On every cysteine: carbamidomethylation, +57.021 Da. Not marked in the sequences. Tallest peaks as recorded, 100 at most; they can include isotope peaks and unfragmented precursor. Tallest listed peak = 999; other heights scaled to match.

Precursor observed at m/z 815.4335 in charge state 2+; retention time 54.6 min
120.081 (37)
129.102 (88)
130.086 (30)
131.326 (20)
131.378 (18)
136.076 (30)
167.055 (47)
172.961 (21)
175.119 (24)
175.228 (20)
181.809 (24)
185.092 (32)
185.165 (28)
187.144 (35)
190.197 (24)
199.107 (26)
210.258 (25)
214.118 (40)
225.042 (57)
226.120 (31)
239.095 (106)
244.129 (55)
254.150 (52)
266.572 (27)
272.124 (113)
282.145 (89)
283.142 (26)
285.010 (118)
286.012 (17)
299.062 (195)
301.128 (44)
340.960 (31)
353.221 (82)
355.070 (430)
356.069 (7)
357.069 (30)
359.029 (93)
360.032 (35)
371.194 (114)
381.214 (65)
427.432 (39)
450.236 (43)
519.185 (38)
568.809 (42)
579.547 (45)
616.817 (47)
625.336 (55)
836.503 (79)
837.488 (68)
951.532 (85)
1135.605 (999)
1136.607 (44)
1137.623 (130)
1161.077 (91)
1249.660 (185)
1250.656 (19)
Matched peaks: 175.119 = y1, 836.503 = y7, 951.532 = y8, 1135.605 = y10, 1249.660 = y11, 625.336 = y11(2+), 282.145 = b3, 381.214 = b4, 616.817 = y11-17(2+), 254.150 = a3, 353.221 = a4, 185.092 = int PS, 214.118 = int VN, 120.081 = imm. F, 1136.607 = y10 iso1, 1250.656 = y11 iso1
What it could be:
* (-17.03)-QAVVNPSDTLFATKR (confidence 90%)
Modified residues: cyclisation to pyroglutamate on the N-terminus
Intensity explained: 44%
Cleavages seen: 6 of 14
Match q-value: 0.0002
Protein match: Heat shock protein SSC1, mitochondrial (SSC1, P83784)
Observed mass: 1628.852 Da

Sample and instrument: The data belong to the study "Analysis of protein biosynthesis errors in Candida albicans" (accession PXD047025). The material is from Candida albicans. Enzyme used for proteolysis: trypsin. Instrument used: Q Exactive.